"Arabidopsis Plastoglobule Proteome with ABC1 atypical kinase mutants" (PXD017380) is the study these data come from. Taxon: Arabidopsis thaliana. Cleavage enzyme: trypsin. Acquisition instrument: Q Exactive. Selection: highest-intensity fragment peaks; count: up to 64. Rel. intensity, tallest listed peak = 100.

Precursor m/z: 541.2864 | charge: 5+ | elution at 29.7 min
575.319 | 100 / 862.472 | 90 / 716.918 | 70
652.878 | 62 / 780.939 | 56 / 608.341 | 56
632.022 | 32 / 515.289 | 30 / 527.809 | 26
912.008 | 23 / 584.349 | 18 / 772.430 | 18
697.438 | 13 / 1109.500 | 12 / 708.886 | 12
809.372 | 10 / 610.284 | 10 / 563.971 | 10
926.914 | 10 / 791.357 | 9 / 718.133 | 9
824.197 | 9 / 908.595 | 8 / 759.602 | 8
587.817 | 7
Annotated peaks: 697.438 = y6 | 527.809 = y9++ +SNR | 584.349 = y10++ +L | 652.878 = y11++ +H | 716.918 = y12++ +Q | 780.939 = y13++ +Q | 862.472 = y14++ +Y | 575.319 = y14+++ | 912.008 = y15++ +V | 608.341 = y15+++ | 632.022 = y16+++ +A | 809.372 = b7 | 772.430 = y13-NH3++ | 791.357 = b7-H2O
Proposed peptides:
- EKSETAYAVYQQHLSNRPVNVLR (90%)
Formula: C118H188N36O37; Calculated mass: 2701.3936 Da; Share of listed intensity explained: 82%; Bonds covered: 9 of 22; Measured neutral mass: 2701.396 Da